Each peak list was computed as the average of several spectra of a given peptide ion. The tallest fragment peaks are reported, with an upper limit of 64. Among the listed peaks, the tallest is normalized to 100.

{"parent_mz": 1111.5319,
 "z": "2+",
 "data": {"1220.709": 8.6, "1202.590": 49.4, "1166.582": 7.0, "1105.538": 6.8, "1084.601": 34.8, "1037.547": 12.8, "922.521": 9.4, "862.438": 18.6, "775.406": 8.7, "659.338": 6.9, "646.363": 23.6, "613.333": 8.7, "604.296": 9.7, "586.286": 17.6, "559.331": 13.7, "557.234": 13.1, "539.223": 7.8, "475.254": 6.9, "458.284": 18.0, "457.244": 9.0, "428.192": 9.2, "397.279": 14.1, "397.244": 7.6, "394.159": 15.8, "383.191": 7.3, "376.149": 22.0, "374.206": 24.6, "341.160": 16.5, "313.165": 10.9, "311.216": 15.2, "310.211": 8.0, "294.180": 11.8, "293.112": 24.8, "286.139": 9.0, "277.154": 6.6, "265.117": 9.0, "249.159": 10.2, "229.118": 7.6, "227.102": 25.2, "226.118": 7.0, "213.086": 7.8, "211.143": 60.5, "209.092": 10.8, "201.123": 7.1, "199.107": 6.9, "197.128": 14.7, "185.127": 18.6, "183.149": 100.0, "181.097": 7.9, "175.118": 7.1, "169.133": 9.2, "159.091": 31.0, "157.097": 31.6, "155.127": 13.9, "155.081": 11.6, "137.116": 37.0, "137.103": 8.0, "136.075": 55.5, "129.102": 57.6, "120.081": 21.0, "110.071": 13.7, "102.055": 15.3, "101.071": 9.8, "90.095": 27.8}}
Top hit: GVEPIYETMPGWSESTFGVK(+8.01) (confidence 99%)
Modified residues: a heavy SILAC label on K20
Cleavages seen: 13 of 19
Protein: Adenylosuccinate synthetase (purA, P0A7D4)
Protein positions: 368-387
What each peak is: 129.102 -> a2, 136.075 -> immonium Y, 1202.590 -> y11, 137.116 -> y1-H2O, 157.097 -> b2, 159.091 -> immonium W, 374.206 -> int PIY, 646.363 -> y6, 376.149 -> int YET-H2O, 120.081 -> immonium F, 862.438 -> y8, 458.284 -> y4, 341.160 -> int PGW, 394.159 -> int YET, 102.055 -> immonium E, 311.216 -> y3, 155.127 -> y1, 559.331 -> y5, 557.234 -> int PGWSE, 604.296 -> int PIYET, 428.192 -> int PGWS, 286.139 -> b3, 775.406 -> y7, 383.191 -> b4, 659.338 -> b6, 1105.538 -> y10

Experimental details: The sample under study is from Escherichia coli. Precursor fragmentation: HCD.